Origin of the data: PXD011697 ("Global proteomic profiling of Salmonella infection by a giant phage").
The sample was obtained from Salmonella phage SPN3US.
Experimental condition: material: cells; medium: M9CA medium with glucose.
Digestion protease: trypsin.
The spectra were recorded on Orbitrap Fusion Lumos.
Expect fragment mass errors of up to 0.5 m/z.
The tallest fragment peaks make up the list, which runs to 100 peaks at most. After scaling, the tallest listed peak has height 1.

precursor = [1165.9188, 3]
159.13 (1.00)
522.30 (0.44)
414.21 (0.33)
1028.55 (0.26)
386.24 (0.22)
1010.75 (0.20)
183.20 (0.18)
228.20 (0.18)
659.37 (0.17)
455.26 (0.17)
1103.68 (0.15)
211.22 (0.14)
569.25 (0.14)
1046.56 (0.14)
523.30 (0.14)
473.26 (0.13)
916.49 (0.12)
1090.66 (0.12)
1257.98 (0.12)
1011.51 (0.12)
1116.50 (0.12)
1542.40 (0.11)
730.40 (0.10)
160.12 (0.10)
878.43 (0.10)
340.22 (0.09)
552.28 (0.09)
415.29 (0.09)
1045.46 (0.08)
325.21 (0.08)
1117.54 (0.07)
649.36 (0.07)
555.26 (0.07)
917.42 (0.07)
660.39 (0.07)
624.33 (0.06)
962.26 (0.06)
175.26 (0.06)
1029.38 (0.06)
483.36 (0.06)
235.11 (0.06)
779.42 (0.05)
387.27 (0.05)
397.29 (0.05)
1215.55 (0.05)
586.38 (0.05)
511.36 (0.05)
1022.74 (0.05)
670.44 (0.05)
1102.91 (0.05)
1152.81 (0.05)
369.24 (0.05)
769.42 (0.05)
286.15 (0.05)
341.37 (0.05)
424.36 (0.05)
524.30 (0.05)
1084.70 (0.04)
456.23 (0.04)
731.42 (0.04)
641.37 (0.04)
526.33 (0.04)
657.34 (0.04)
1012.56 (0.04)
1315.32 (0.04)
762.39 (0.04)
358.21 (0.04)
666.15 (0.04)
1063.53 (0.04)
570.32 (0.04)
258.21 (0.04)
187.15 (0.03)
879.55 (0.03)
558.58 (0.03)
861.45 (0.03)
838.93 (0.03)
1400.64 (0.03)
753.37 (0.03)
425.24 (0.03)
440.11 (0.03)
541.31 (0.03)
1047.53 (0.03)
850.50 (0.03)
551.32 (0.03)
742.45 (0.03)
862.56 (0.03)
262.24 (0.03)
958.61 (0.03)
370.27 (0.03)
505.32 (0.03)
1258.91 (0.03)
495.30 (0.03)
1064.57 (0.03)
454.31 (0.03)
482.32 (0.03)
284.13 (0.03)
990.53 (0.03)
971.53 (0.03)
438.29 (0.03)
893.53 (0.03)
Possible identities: {"AGVWPLEDNPLVNAPHIQSELVAEWAHPYSR": "99%"}
Mods: none; Monoisotopic mass: 3494.7371 Da; Backbone bonds with an ion: 19 of 30; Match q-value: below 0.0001; Residues whose order the peaks leave open: A1-V3, D8-N9, P10-L11, V12-A14, I17-L21, P28-Y29
Fragment annotation:
159.13 imm W
175.26 y1
228.20 b3
262.24 y2
386.24 a4
414.21 b4
415.29 b4+i
505.32 y4-17
511.36 b5
522.30 y4
523.30 y4+i
624.33 b6
641.37 y5-18
659.37 y5
660.39 y5+i
730.40 y6
731.42 y6+i
753.37 b7
850.50 b8-18
893.53 y15^2
916.49 y7
917.42 y7+i
962.26 y16^2
1010.75 y17^2
1028.55 y27^3 or y8-17
1045.46 y8
1090.66 y28^3
1116.50 y9
1117.54 y9+i
1152.81 y20^2
1215.55 y10
1257.98 y22^2